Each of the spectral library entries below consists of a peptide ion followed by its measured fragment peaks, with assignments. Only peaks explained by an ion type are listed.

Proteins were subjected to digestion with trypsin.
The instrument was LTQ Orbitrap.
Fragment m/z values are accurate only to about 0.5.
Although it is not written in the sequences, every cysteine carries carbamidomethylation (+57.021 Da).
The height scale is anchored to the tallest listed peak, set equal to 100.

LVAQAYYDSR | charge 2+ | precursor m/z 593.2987
262.1 <9> [y2]
395.2 <7> [b4-NH3]
483.3 <9> [b5]
487.2 <19> [y8++]
540.2 <21> [y4]
584.2 <100> [precursor-H2O++]
628.3 <41> [b6-H2O]
703.3 <27> [y5]
774.4 <24> [y6]
902.4 <9> [y7]
973.4 <29> [y8]
974.5 <12> [y8 isotope]
Confidence: very high, 99%

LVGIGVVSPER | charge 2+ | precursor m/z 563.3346
355.2 <20> [a4]
440.2 <11> [b5]
488.3 <23> [y4]
539.3 <25> [b6]
554.3 <100> [precursor-H2O++]
587.4 <36> [y5]
588.5 <10> [y5 isotope]
743.4 <67> [y7]
744.4 <21> [y7 isotope]
913.7 <23> [y9]
914.5 <13> [y9 isotope]
Confidence: very high, 98%

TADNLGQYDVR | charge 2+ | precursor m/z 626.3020
274.1 <16> [y2]
389.2 <10> [y3]
402.3 <5> [b4]
497.3 <11> [b5-H2O]
498.2 <20> [b5-NH3]
515.2 <27> [b5]
516.2 <5> [b5 isotope]
540.3 <13> [y9++]
552.4 <27> [y4]
553.4 <6> [y4 isotope]
617.3 <68> [precursor-H2O++]
680.3 <9> [y5]
720.4 <7> [y6-NH3]
737.3 <100> [y6]
738.3 <31> [y6 isotope]
850.4 <15> [y7]
851.6 <9> [y7 isotope]
964.5 <5> [y8]
978.5 <11> [b9]
979.5 <5> [b9 isotope]
1079.5 <12> [y9]
Confidence: very high, 99%

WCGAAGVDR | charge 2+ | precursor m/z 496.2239
319.1 <5> [a2]
330.1 <4> [b2-NH3]
347.1 <20> [b2]
404.2 <3> [b3]
446.2 <9> [y4]
475.0 <12> [b4]
476.2 <4> [b4 isotope]
487.6 <100> [precursor-H2O++]
517.2 <11> [y5]
645.3 <50> [y7]
646.3 <13> [y7 isotope]
805.3 <5> [y8]
Confidence: very high, 99%

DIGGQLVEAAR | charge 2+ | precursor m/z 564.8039
201.1 <20> [a2]
229.1 <9> [b2]
317.2 <12> [y3]
446.2 <41> [y4]
450.7 <9> [y9++]
471.2 <14> [b5]
545.3 <45> [y5]
556.0 <100> [precursor-H2O++]
584.3 <19> [b6]
658.4 <33> [y6]
683.4 <20> [b7]
786.5 <9> [y7]
900.5 <72> [y9]
901.6 <21> [y9 isotope]
Confidence: very high, 99%